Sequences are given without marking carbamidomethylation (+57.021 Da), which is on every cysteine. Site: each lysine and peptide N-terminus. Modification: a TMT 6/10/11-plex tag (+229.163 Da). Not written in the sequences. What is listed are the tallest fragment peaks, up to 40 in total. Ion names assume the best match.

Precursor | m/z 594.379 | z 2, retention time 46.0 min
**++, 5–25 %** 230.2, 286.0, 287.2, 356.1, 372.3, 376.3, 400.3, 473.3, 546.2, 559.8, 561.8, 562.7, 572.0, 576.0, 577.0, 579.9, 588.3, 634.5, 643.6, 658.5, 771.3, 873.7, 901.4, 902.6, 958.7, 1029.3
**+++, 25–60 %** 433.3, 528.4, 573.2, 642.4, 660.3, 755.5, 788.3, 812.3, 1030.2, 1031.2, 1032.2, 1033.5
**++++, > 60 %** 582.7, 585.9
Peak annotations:
  433.3 y2
  660.3 y4
  755.5 b5
  528.4 b3
  642.4 b4
  400.3 b2
  376.3 y1
  287.2 b1
  372.3 a2
  643.6 b4 iso1
Leading candidate: GIQNLGK, probability 0.99
Mods: only the fixed ones | Elemental formula: C47[13C]8H96N12[15N]2O14 | Calculated monoisotopic mass: 1186.7440 Da | Matched intensity: 24% | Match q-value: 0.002 | Neutral mass: 1186.743 Da

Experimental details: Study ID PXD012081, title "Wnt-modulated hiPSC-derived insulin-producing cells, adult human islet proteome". The sample comes from Homo sapiens. Digestion protease: trypsin. Instrument and fragmentation method: Orbitrap Fusion, CID. Fragment masses are of low resolution, good to about 0.5 m/z.